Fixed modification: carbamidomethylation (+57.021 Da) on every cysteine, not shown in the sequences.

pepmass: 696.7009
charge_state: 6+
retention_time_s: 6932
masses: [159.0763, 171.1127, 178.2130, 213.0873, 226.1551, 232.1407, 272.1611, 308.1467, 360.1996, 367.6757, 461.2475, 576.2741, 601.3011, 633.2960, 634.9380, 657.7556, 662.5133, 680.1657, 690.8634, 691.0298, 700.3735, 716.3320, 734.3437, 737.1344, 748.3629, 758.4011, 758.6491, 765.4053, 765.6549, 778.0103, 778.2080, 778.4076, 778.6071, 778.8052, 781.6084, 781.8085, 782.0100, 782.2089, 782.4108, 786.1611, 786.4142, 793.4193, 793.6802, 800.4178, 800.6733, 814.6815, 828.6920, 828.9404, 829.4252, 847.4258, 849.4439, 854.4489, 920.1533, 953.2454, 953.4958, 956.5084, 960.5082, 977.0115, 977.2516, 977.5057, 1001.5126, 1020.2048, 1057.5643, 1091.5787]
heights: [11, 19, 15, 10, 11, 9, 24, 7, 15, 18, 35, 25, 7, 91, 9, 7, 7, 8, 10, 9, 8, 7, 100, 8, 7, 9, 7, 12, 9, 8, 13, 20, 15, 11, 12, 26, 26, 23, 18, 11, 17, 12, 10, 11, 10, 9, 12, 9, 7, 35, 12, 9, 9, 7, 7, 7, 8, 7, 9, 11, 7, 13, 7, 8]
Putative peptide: LGTPDFQLFKNGVAQEPVHLDSPAIKHQFLLTGDTQGR
Match probability: 90%
Formula: C188H292N52O56
Calculated monoisotopic mass: 4174.1600 Da
Precursor error: +0.4 ppm
Intensity explained: 51%
Bonds covered: 11 of 37
Precursor neutral mass: 4174.162 Da
Residues whose order the peaks leave open: L1-G2, P4-V13, A14-F29, G37-R38
Identified fragments: 159.0763 (internal GT); 171.1127 (b2); 213.0873 (internal PD); 232.1407 (y2); 272.1611 (b3); 308.1467 (y6-H2O++); 360.1996 (y3); 367.6757 (y7++); 461.2475 (y4); 576.2741 (y5); 601.3011 (internal PDFQL); 633.2960 (y6); 700.3735 (b13-H2O++); 716.3320 (y7-H2O); 734.3437 (y7); 748.3629 (internal PDFQLF); 800.4178 (b15-NH3++); 829.4252 (y8-H2O); 847.4258 (y8); 854.4489 (b8-H2O); 920.1533 (y25+++); 960.5082 (y9); 1001.5126 (b9-H2O)

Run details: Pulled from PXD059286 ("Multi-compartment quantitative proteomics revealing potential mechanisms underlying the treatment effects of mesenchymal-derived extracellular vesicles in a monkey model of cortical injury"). The material is from Macaca mulatta. Conditions of this sample: material: depleted plasma; health: cortical injury of primary motor cortex; time: 14 days after injury (before second infusion). Proteins were subjected to digestion with trypsin. Recorded with HCD fragmentation (instrument: Orbitrap Fusion Lumos).